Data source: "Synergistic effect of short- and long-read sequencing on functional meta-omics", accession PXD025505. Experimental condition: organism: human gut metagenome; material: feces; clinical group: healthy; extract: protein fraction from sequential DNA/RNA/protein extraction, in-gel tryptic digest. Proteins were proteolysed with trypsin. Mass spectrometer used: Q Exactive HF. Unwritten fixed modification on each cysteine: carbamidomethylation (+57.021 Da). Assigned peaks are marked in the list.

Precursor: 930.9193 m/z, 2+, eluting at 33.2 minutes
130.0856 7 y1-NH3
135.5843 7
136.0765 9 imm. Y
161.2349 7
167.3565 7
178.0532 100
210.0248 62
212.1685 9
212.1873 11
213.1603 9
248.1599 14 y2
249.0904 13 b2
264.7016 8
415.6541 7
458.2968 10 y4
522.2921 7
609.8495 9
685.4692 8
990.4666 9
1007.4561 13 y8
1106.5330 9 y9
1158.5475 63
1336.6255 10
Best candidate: M(+15.99)TYSQQVQNM(+15.99)CPITK [0.90]
Elemental formula: C76H125N21O27S3
Theoretical neutral mass: 1859.8216 Da
Intensity explained: 18%
Backbone bonds with an ion: 5 of 14
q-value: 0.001
Precursor neutral mass: 1859.824 Da
Residues the ladder does not order: M1-T2, Y3-Q6, Q8-C11, P12-I13, T14-K15